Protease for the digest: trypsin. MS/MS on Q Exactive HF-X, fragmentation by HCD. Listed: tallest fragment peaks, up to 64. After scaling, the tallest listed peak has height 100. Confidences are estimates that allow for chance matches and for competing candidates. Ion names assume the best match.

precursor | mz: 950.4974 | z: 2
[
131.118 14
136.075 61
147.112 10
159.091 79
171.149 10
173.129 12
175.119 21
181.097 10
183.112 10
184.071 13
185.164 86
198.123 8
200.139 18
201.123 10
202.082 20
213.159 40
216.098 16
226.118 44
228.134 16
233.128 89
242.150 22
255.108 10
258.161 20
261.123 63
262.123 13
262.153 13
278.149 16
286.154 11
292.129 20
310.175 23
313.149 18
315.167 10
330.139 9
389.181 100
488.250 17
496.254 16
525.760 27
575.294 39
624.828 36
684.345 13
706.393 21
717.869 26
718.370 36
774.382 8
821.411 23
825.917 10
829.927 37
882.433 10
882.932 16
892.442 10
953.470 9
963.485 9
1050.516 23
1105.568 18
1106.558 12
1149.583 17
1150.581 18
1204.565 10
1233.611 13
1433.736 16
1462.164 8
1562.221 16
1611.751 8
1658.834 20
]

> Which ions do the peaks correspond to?
- 147.11: y1
- 310.18: y2
- 496.25: y3
- 706.39: y5
- 1105.57: y9
- 1233.61: y10
- 1433.74: y12
- 1658.83: y14
- 829.93: y14^2
- 242.15: b2
- 821.41: y14-NH3^2
- 313.15: int PQS
- 136.08: Imm-Y
- 159.09: Imm-W

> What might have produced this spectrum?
{"IQPQSLQGDLNPLWYK": "firm"}

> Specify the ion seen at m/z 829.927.
The ion y14^2 gives the peak at m/z 829.927; it corresponds to the last 14 residues (PQSLQGDLNPLWYK), charge 2+.

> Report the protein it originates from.
Protein kintoun (DNAAF2, Q9NVR5), residues 543 to 558.

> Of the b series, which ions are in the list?
b2.